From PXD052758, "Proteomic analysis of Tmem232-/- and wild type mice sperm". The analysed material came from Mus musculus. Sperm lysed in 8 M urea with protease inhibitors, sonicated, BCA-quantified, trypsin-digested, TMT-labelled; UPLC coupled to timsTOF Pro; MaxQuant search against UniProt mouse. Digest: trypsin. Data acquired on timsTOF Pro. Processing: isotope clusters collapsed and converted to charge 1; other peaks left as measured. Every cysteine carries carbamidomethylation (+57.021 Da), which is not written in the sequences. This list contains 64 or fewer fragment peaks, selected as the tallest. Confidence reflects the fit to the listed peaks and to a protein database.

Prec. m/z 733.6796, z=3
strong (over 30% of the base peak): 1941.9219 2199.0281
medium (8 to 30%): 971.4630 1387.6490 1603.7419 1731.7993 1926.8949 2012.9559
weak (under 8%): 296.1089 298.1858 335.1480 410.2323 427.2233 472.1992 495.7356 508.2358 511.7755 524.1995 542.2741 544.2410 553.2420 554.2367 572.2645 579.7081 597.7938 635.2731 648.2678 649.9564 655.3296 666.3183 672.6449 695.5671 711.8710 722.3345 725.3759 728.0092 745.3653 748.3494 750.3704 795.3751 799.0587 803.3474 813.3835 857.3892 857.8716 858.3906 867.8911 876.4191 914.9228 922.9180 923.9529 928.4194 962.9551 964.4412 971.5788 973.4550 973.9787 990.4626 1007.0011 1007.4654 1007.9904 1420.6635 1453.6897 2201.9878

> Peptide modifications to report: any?
Yes, report deamidation on N12.

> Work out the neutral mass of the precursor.
By the relation M = (m/z − 1.00728) × 3, M is 2198.017 Da.

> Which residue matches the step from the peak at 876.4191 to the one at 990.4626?
The gap equals 114.0435 and corresponds to asparagine (N), which has a residue mass of 114.0429.

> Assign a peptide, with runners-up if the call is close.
{"DAAPLQDTPGKN[Deamidated]NQLYHCR": "probable"}

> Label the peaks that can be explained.
335.1480 = y_2; 472.1992 = y_3; 495.7356 = y_7^2+; 542.2741 = int QLYH; 553.2420 = y_8^2+; 635.2731 = y_4; 728.0092 = p-NH3^3+; 748.3494 = y_5; 857.3892 = y_14-H2O^2+; 857.8716 = y_14-NH3^2+; 876.4191 = y_6; 923.9529 = b_17-H2O^2+; 962.9551 = y_16-NH3^2+; 971.4630 = y_16^2+; 990.4626 = y_7; 1007.0011 = y_17^2+; 1387.6490 = y_11; 1603.7419 = y_13; 1731.7993 = y_14; 1941.9219 = y_16; 2012.9559 = y_17; 2199.0281 = p

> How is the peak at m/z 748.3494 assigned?
m/z 748.3494 is due to y_5, that is, the last 5 residues (LYHCR), charge 1+.

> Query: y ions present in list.
y2, y3, y4, y5, y6, y7, y8, y11, y13, y14, y16 and y17.